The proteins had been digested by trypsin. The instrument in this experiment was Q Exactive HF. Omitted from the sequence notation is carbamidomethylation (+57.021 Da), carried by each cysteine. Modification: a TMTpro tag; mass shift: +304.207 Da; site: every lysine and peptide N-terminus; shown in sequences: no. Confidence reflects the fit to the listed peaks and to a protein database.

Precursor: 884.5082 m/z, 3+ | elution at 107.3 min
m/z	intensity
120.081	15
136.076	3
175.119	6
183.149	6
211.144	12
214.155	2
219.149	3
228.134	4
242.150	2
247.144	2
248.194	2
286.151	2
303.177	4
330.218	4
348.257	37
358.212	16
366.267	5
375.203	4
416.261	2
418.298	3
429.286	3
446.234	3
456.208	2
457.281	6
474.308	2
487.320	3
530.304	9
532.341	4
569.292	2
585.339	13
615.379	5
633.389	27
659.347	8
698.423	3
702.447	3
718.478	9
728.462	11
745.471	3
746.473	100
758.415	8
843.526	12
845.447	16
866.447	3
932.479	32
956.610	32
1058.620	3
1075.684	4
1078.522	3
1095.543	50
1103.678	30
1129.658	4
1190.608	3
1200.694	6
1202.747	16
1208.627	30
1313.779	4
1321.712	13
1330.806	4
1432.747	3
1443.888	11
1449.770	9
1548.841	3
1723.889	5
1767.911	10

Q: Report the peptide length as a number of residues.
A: It has 20 residues.

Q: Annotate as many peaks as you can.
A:
* 175.119 = y1
* 303.177 = y2
* 416.261 = y3
* 530.304 = y4
* 659.347 = y5
* 758.415 = y6
* 845.447 = y7
* 932.479 = y8
* 1095.543 = y9
* 1208.627 = y10
* 1321.712 = y11
* 1449.770 = y12
* 1548.841 = y13
* 418.298 = b1
* 532.341 = b2
* 633.389 = b3
* 746.473 = b4
* 843.526 = b5
* 956.610 = b6
* 1103.678 = b7
* 1202.747 = b8
* 1330.806 = b9
* 1443.888 = b10
* 286.151 = y2-NH3
* 1078.522 = y9-NH3
* 1190.608 = y10-H2O
* 1432.747 = y12-NH3
* 615.379 = b3-H2O
* 728.462 = b4-H2O
* 1313.779 = b9-NH3
* 718.478 = a4
* 1075.684 = a7
* 183.149 = internal IP-CO
* 211.144 = internal IP
* 214.155 = internal QL-CO
* 219.149 = internal FV-CO
* 228.134 = internal VQ
* 242.150 = internal QL
* 247.144 = internal FV
* 358.212 = internal PLF
* 375.203 = internal FVQ
* 457.281 = internal PLFV
* 585.339 = internal PLFVQ
* 698.423 = internal PLFVQL
* 120.081 = immonium F
* 136.076 = immonium Y

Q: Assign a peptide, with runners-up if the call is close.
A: LNTIPLFVQLLYSSVENIQR
Conf.: high
Close rivals: -

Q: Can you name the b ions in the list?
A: b1, b2, b3, b4, b5, b6, b7, b8, b9 and b10.